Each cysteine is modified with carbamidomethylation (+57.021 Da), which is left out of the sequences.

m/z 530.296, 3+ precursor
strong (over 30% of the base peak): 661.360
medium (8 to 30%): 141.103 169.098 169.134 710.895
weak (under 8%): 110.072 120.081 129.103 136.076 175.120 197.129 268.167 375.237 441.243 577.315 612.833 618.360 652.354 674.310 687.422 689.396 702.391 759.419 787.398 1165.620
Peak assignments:
m/z 175.12: y1
m/z 375.24: y3
m/z 618.36: y6
m/z 689.40: y7
m/z 577.32: y11^2
m/z 612.83: y12^2
m/z 661.36: y13^2
m/z 441.24: y13^3
m/z 710.90: y14^2
m/z 759.42: y15^2
m/z 169.10: b2
m/z 268.17: b3
m/z 674.31: b7
m/z 787.40: b8
m/z 652.35: y13-H2O^2
m/z 141.10: a2
m/z 169.13: int PV-CO
m/z 197.13: int PV
Plausible peptides:
#1 APVPASELLASGVLSR with a sodium ion in place of a proton (+21.982 Da) (unlocalised) (0.90)
Protein: Plectin (PLEC, Q15149)
Residues: 3447-3462
Species: Homo sapiens
Observed mass: 1587.866 Da

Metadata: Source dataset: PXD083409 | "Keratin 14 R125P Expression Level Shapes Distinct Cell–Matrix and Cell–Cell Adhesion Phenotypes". The material is from Homo sapiens. Sample conditions: material: integrin adhesion complexes from keratinocytes; time: 72 h culture; extract: DTBP-crosslinked integrin adhesion complex isolation, in-gel trypsin digestion. Proteolysis: trypsin. Instrument = Q Exactive HF.